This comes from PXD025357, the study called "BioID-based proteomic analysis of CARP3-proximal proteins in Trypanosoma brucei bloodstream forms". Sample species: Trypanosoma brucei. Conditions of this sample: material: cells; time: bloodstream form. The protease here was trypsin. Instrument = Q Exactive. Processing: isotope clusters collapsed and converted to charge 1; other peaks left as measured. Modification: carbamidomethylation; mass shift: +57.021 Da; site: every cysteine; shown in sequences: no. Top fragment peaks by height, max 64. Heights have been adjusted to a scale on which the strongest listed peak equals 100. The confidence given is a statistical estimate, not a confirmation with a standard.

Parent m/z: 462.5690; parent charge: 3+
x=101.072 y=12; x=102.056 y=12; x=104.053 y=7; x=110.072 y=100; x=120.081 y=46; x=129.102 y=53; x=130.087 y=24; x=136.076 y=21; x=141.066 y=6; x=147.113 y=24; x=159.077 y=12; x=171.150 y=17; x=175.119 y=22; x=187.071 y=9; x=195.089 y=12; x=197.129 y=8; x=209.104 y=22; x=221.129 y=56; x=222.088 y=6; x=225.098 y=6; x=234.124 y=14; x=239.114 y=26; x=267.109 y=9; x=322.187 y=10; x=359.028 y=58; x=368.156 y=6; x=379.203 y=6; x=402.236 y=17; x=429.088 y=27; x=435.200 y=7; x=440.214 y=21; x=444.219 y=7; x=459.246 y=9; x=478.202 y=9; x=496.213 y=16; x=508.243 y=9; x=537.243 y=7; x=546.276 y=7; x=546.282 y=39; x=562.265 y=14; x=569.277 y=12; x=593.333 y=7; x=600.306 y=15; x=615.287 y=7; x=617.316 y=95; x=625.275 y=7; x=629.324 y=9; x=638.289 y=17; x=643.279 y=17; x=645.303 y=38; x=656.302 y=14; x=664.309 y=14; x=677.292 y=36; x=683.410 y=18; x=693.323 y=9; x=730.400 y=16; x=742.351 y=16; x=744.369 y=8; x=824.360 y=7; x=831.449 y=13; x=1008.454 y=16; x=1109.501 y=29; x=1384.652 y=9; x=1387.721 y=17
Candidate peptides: {"THSTQTIASHFR": "almost certain"}
Modifications: none
Molecular formula: C59H92N20O19
Error: +0.3 ppm
Explained intensity: 32%
Bond coverage: 8 of 11
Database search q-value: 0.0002
Protein: Cilia- and flagella-associated protein 206 (Tb07.2F2.600, Q57VI3)
Organism: Trypanosoma brucei
Residues whose order the peaks leave open: T1-H2, S3-Q5
Labelled peaks: 101.072 immonium Q | 110.072 immonium H | 120.081 immonium F | 175.119 y1 | 239.114 b2 | 322.187 y2 | 459.246 y3 | 537.243 b5-18 | 546.276 y4 | 617.316 y5 | 638.289 b6-18 | 656.302 b6 | 730.400 y6 | 831.449 y7